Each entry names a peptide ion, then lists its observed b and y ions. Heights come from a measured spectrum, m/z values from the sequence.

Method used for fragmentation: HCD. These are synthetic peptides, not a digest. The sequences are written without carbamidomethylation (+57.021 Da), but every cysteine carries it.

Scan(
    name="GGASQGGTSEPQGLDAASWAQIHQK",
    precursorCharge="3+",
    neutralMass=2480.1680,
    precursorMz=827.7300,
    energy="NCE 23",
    ions=[
    (147.11, 49, "y1"),
    (186.09, 94, "b3"),
    (273.12, 163, "b4"),
    (275.17, 103, "y2"),
    (401.18, 232, "b5"),
    (412.23, 135, "y3"),
    (499.26, 64, "y8++"),
    (525.31, 57, "y4"),
    (616.27, 90, "b8"),
    (627.81, 58, "y11++"),
    (653.37, 62, "y5"),
    (712.87, 55, "y13++"),
    (724.41, 132, "y6"),
    (825.42, 867, "y15++"),
    (832.34, 99, "b10"),
    (889.94, 175, "y16++"),
    (933.46, 354, "y17++"),
    (983.98, 212, "y18++"),
    (997.52, 182, "y8"),
    (1012.50, 271, "y19++"),
    (1041.01, 999, "y20++"),
    (1105.04, 128, "y21++"),
    (1139.60, 106, "y10"),
    (1254.62, 102, "y11")
]
)

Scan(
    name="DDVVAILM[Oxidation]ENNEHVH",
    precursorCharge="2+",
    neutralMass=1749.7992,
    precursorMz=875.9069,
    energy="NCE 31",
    ions=[
    (156.08, 211, "y1"),
    (231.06, 186, "b2"),
    (255.15, 82, "y2"),
    (330.13, 999, "b3"),
    (392.20, 147, "y3"),
    (429.20, 516, "b4"),
    (500.24, 704, "b5"),
    (513.21, 45, "y8++"),
    (521.25, 51, "y4"),
    (569.75, 130, "y9++"),
    (613.32, 178, "b6"),
    (626.29, 72, "y10++"),
    (635.29, 55, "y5"),
    (661.81, 93, "y11++"),
    (711.35, 62, "y12++"),
    (726.40, 37, "b7"),
    (749.33, 113, "y6"),
    (760.88, 7, "y13++"),
    (873.44, 11, "b8"),
    (878.38, 164, "y7"),
    (1025.41, 257, "y8"),
    (1138.49, 438, "y9"),
    (1251.58, 200, "y10"),
    (1322.62, 215, "y11"),
    (1421.68, 42, "y12"),
    (1496.67, 9, "b13"),
    (1595.74, 11, "b14")
]
)

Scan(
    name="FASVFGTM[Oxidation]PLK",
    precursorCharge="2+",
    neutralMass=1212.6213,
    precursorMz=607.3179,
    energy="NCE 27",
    ions=[
    (147.11, 54, "y1"),
    (219.11, 437, "b2"),
    (260.20, 7, "y2"),
    (306.14, 255, "b3"),
    (357.25, 152, "y3"),
    (405.21, 166, "b4"),
    (405.21, 166, "y7++"),
    (454.75, 18, "y8++"),
    (498.27, 18, "y9++"),
    (504.29, 32, "y4"),
    (533.78, 8, "y10++"),
    (552.28, 17, "b5"),
    (605.33, 59, "y5"),
    (662.35, 491, "y6"),
    (809.42, 999, "y7"),
    (857.39, 10, "b8"),
    (908.49, 175, "y8"),
    (995.52, 522, "y9"),
    (1066.56, 87, "y10")
]
)

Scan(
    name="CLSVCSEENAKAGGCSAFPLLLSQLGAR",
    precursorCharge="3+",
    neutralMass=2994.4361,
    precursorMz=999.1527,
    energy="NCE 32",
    ions=[
    (175.12, 158, "y1"),
    (274.12, 412, "b2"),
    (303.18, 93, "y3"),
    (361.15, 376, "b3"),
    (416.26, 49, "y4"),
    (460.22, 37, "b4"),
    (534.33, 79, "y10++"),
    (544.32, 50, "y5"),
    (607.87, 45, "y11++"),
    (631.35, 314, "y6"),
    (744.44, 336, "y7"),
    (857.52, 240, "y8"),
    (923.50, 57, "y18++"),
    (970.60, 86, "y9"),
    (1016.04, 37, "y20++"),
    (1067.66, 999, "y10"),
    (1214.73, 171, "y11"),
    (1268.62, 79, "y24++"),
    (1285.76, 63, "y12"),
    (1361.67, 45, "y26++"),
    (1372.79, 81, "y13"),
    (1589.85, 55, "y15"),
    (1646.87, 113, "y16"),
    (1717.91, 56, "y17")
]
)

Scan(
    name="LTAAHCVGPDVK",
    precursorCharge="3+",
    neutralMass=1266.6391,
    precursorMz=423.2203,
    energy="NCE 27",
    ions=[
    (147.11, 263, "y1"),
    (215.14, 164, "b2"),
    (246.18, 332, "y2"),
    (327.66, 19, "b6++"),
    (361.21, 24, "y3"),
    (377.19, 26, "b7++"),
    (456.22, 246, "y8++"),
    (458.26, 48, "y4"),
    (491.74, 170, "y9++"),
    (511.74, 49, "b10++"),
    (515.28, 126, "y5"),
    (527.26, 706, "y10++"),
    (561.27, 68, "b11++"),
    (577.78, 999, "y11++"),
    (614.35, 98, "y6"),
    (774.38, 85, "y7"),
    (911.44, 32, "y8")
]
)

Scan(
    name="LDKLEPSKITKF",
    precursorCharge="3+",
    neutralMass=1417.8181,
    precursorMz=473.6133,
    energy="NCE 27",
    ions=[
    (166.09, 704, "y1"),
    (229.12, 346, "b2"),
    (254.66, 34, "y4++"),
    (294.18, 192, "y2"),
    (300.17, 43, "b5++"),
    (318.71, 110, "y5++"),
    (348.70, 68, "b6++"),
    (357.21, 186, "b3"),
    (362.22, 17, "y6++"),
    (395.23, 213, "y3"),
    (410.75, 999, "y7++"),
    (456.26, 72, "b8++"),
    (470.30, 188, "b4"),
    (475.27, 66, "y8++"),
    (508.31, 321, "y4"),
    (512.81, 43, "b9++"),
    (531.81, 240, "y9++"),
    (563.33, 56, "b10++"),
    (595.86, 865, "y10++"),
    (599.34, 422, "b5"),
    (627.38, 274, "b11++"),
    (653.37, 939, "y11++"),
    (696.39, 13, "b6"),
    (723.44, 82, "y6"),
    (783.42, 65, "b7"),
    (820.49, 280, "y7"),
    (911.52, 49, "b8"),
    (949.54, 73, "y8"),
    (1024.60, 23, "b9"),
    (1062.62, 67, "y9"),
    (1125.65, 38, "b10")
]
)

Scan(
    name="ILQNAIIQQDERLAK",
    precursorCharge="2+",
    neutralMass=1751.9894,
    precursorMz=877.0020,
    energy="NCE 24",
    ions=[
    (147.11, 184, "y1"),
    (218.15, 107, "y2"),
    (227.18, 72, "b2"),
    (331.23, 98, "y3"),
    (355.23, 243, "b3"),
    (469.28, 96, "b4"),
    (487.34, 174, "y4"),
    (540.31, 585, "b5"),
    (616.38, 419, "y5"),
    (653.40, 449, "b6"),
    (699.89, 232, "y12++"),
    (711.89, 390, "b12++"),
    (731.40, 260, "y6"),
    (763.92, 999, "y13++"),
    (766.48, 169, "b7"),
    (768.43, 208, "b13++"),
    (803.95, 412, "b14++"),
    (820.46, 413, "y14++"),
    (987.52, 755, "y8"),
    (1100.61, 956, "y9"),
    (1213.69, 516, "y10"),
    (1266.67, 72, "b11"),
    (1284.73, 192, "y11"),
    (1398.77, 321, "y12"),
    (1606.89, 105, "b14")
]
)

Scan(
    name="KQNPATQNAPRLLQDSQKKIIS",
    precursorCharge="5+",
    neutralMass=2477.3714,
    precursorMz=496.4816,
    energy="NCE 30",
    ions=[
    (106.05, 284, "y1"),
    (219.13, 69, "y2"),
    (234.63, 47, "b4++"),
    (257.16, 28, "b2"),
    (270.15, 38, "b5++"),
    (320.67, 35, "b6++"),
    (371.20, 999, "b3"),
    (402.25, 103, "y7++"),
    (460.31, 31, "y4"),
    (468.26, 121, "b4"),
    (478.27, 51, "b13+++"),
    (509.31, 32, "y13+++"),
    (523.80, 51, "y9++"),
    (532.99, 18, "y14+++"),
    (539.29, 89, "b5"),
    (571.00, 98, "y15+++"),
    (588.41, 28, "y5"),
    (613.69, 93, "y16+++"),
    (647.37, 328, "y17+++"),
    (763.46, 58, "y13++"),
    (798.98, 57, "y14++"),
    (856.00, 152, "y15++"),
    (918.53, 38, "y8")
]
)

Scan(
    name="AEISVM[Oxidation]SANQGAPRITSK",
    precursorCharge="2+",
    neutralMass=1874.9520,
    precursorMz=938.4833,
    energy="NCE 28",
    ions=[
    (147.11, 36, "y1"),
    (201.09, 234, "b2"),
    (234.14, 64, "y2"),
    (314.17, 162, "b3"),
    (335.19, 124, "y3"),
    (401.20, 201, "b4"),
    (448.28, 52, "y4"),
    (500.27, 65, "b5"),
    (615.33, 34, "y12++"),
    (647.31, 50, "b6"),
    (688.85, 281, "y13++"),
    (701.43, 999, "y6"),
    (738.39, 345, "y14++"),
    (772.47, 142, "y7"),
    (781.90, 629, "y15++"),
    (805.38, 56, "b8"),
    (829.49, 489, "y8"),
    (838.44, 544, "y16++"),
    (865.43, 36, "b17++"),
    (902.96, 47, "y17++"),
    (957.55, 194, "y9"),
    (1047.48, 80, "b10"),
    (1071.59, 443, "y10"),
    (1104.50, 43, "b11"),
    (1142.63, 300, "y11"),
    (1175.54, 116, "b12"),
    (1229.66, 744, "y12"),
    (1376.70, 688, "y13"),
    (1475.76, 142, "y14"),
    (1541.77, 64, "b15"),
    (1562.80, 179, "y15")
]
)

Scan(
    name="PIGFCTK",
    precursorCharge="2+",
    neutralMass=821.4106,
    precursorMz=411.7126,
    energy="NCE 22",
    ions=[
    (147.11, 15, "y1"),
    (211.14, 201, "b2"),
    (248.16, 23, "y2"),
    (268.17, 17, "b3"),
    (363.19, 10, "y6++"),
    (408.19, 37, "y3"),
    (415.23, 7, "b4"),
    (555.26, 29, "y4"),
    (575.26, 3, "b5"),
    (612.28, 999, "y5"),
    (676.31, 9, "b6"),
    (725.37, 345, "y6")
]
)